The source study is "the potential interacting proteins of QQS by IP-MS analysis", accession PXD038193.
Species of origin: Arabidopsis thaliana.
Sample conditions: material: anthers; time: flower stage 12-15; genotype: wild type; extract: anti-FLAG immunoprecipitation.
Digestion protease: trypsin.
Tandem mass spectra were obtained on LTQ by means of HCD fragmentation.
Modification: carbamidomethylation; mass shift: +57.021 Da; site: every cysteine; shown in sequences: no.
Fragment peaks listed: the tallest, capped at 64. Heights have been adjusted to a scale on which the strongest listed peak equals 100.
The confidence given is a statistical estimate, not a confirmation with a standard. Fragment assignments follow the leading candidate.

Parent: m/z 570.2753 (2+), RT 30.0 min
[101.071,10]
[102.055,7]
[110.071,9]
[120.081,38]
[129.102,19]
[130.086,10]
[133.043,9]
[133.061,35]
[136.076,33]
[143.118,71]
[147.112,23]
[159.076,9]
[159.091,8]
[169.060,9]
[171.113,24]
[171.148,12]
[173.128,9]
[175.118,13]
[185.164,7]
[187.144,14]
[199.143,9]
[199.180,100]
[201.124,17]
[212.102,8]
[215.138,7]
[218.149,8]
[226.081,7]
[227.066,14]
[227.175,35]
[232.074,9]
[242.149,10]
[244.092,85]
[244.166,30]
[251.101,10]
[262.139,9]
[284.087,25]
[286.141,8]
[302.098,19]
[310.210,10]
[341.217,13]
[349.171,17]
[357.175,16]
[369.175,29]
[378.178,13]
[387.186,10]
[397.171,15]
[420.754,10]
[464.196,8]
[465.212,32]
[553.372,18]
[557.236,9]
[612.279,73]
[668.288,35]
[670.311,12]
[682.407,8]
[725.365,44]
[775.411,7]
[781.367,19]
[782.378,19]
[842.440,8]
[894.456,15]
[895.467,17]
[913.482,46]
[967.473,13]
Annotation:
y(1) +K 147.112
y(2) +A 218.149
y(3) +C 378.178
y(4) +S 465.212
y(5) +F 612.279
y(6) +L 725.365
b(3) +EGD 302.098
y(1)-H2O 129.102
y(1)-NH3 130.086
y(2)-NH3 201.124
b(2)-H2O 169.060
b(3)-H2O 284.087
b(4)-H2O 397.171
a(1) 102.055
a(2) 159.076
internal GDL 286.141
Imm-F 120.081
Imm-C(cam) 133.043
Candidates:
#1 EGDLLFSCAK [98%]
Precursor error: +2.8 ppm
Matched intensity: 29%
Bond coverage: 7 of 9
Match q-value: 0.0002
Measured neutral mass: 1138.536 Da
Order taken from the database: E1-D3
Another precursor seems to contribute: LIACEPVLPK [z=2] - b(2) 227.175, y(2) 244.166, y(5) 553.372, y(6) 682.407, y(7) 842.440, y(8) 913.482